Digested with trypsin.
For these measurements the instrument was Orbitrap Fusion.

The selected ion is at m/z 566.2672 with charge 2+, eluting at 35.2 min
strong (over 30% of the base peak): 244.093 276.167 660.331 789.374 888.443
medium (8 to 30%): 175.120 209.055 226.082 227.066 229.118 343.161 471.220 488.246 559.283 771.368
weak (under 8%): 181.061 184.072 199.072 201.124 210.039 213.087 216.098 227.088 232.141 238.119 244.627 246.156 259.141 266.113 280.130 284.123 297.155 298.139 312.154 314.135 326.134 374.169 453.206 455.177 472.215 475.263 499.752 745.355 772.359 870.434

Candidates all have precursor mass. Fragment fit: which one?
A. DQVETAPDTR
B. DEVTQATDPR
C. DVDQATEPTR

DQVETAPDTR, choice A. b and y ions matched in the spectrum: 9 for A, 3 for B and 2 for C.

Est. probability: 99%
Labelled peaks:
y1+ 175.120
internal-VE-CO 201.124
internal-PD 213.087
a2+ 216.098
b2-H2O+ 226.082
b2-NH3+ 227.066
internal-VE 229.118
b2+ 244.093
y2-NH3+ 259.141
y2+ 276.167
internal-APD 284.123
internal-PDT 314.135
b3-NH3+ 326.134
b3+ 343.161
y3-NH3+ 374.169
b4-NH3+ 455.177
y4-NH3+ 471.220
y4+ 488.246
y9-H2O++ 499.752
y5+ 559.283
y6+ 660.331
y7-H2O+ 771.368
y7+ 789.374
y8-H2O+ 870.434
y8+ 888.443